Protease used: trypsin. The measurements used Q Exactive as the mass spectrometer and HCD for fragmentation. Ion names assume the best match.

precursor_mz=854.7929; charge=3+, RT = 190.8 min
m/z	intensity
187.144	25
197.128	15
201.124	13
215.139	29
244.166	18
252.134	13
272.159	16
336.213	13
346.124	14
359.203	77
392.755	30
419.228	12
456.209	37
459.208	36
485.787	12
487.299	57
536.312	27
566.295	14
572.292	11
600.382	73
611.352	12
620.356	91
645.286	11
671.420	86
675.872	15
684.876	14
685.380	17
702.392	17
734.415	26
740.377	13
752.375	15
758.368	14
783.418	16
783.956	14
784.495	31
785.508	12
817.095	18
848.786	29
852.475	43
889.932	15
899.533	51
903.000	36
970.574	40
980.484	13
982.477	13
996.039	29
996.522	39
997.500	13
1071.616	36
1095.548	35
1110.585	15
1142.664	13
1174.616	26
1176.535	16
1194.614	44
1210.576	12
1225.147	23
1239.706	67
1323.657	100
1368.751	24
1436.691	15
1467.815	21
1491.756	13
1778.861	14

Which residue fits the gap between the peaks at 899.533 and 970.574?
The gap amounts to 71.041; the matching residue is alanine (A) at residue mass 71.037.

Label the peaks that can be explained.
- a2+, 187.14
- b2-H2O+, 197.13
- b2+, 215.14
- y6++, 336.21
- internal TED, 346.12
- y3+, 359.20
- y7++, 392.76
- internal PATAD, 456.21
- b4+, 459.21
- y9++, 485.79
- y4+, 487.30
- y10++, 536.31
- b5+, 572.29
- y5+, 600.38
- y12-H2O++, 611.35
- y12++, 620.36
- y6+, 671.42
- y13-H2O++, 675.87
- y13++, 684.88
- y13++ 13C, 685.38
- y14++, 734.42
- b6+, 758.37
- y21+++, 783.42
- y22+++, 817.10
- prec-H2O+++, 848.79
- y16++, 852.48
- b16++, 889.93
- y8+, 899.53
- y17++, 903.00
- y9+, 970.57
- y18++, 996.04
- y10+, 1071.62
- b9+, 1095.55
- y21++, 1174.62
- b10+, 1194.61
- y22++, 1225.15
- y12+, 1239.71
- b11+, 1323.66
- y13+, 1368.75
- y14+, 1467.82
- b13+, 1491.76
- b16+, 1778.86

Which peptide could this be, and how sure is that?
ITEDLWTHVVEPATADLALKPSR, 0.99